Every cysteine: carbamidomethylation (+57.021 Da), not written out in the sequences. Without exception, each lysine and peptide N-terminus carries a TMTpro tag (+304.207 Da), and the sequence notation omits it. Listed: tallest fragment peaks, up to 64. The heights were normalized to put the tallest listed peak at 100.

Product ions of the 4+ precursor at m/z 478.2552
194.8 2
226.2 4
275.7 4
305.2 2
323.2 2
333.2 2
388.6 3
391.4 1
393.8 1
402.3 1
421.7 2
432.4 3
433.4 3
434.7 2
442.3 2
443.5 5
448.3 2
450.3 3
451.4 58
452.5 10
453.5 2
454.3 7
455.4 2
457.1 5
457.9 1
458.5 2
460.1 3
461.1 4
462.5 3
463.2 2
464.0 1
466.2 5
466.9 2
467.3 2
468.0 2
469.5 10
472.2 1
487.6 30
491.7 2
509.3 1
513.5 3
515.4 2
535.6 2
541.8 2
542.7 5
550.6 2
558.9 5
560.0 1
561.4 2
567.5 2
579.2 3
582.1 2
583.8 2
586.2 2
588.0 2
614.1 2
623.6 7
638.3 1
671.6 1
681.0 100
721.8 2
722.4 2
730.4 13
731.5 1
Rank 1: DDTLHETEDVK [firm, 98%]
Chemical formula: C69[13C]14H134N16[15N]4O30
Monoisotopic mass: 1908.9926 Da
Backbone bonds with an ion: 4 of 10
Measured neutral mass: 1908.992 Da
Order not fixed by the main ion series: D1-E6, E8-D9
Fragment ions:
| m/z | ion |
|---|---|
| 448.3 | y5(2+) |
| 451.4 | y1 |
| 452.5 | y1 M+1 |
| 558.9 | b7(2+) |
| 681.0 | b9(2+) |
| 730.4 | b10(2+) |

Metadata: Organism of origin: Mus musculus. Recorded for this sample: material: retina; mixed conditions: nine mouse strains at 4, 12 and 18 months, both sexes, plus pooled carrier channel. Cleaved with trypsin. Instrument and fragmentation method: Orbitrap Eclipse, CID. Fragment m/z values are accurate only to about 0.5.